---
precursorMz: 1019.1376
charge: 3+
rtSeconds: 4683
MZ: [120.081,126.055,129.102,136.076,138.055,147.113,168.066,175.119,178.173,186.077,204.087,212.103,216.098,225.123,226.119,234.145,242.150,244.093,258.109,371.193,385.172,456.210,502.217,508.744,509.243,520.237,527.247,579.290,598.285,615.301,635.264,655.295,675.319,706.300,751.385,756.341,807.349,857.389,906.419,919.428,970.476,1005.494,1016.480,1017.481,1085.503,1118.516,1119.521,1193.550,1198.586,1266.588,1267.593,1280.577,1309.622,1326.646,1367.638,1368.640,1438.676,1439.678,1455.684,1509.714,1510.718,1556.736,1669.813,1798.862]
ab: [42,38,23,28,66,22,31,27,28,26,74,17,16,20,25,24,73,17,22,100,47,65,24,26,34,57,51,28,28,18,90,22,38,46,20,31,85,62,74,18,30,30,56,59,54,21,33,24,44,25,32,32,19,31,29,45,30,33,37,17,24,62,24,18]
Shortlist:
1) GSDELLSGSVLSSPNSNMSGMVVTAN[+0.9840]GNDSK 90%
Chemical formula: C122H203N35O52S2; Calculated monoisotopic mass: 3054.3758 Da; Cleavages seen: 12 of 30; Protein: Polypyrimidine tract-binding protein 2 (Ptbp2, Q91Z31); Measured neutral mass: 3054.391 Da
Annotated peaks: 147.113 is y1; 234.145 is y2; 520.237 is y5; 635.264 is y6; 706.300 is y7; 807.349 is y8; 906.419 is y9; 1005.494 is y10; 1193.550 is y12; 1280.577 is y13; 502.217 is b5; 615.301 is b6; 129.102 is y1-H2O; 1118.516 is y11-H2O; 244.093 is AN[+0.9840]G internal

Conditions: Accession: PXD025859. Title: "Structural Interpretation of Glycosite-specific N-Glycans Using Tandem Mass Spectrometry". The study develops StrucGP, an algorithm for interpreting site-specific N-glycan structures on intact glycopeptides from tandem mass spectra. Intact glycopeptides from mouse brain, Drosophila cells and a mixture of four standard glycoproteins were analysed, using different combinations of desalting and enrichment columns and exoglycosidase digestions (sialidase, fucosidase, hexosaminidase, galactosidase) to validate the structure assignments. Conditions of this sample: organism: Mus musculus; material: brain; treatment: untreated; extract: MAX glycopeptide enrichment. Proteolysis was carried out with trypsin. These are HCD spectra acquired on Orbitrap Fusion Lumos.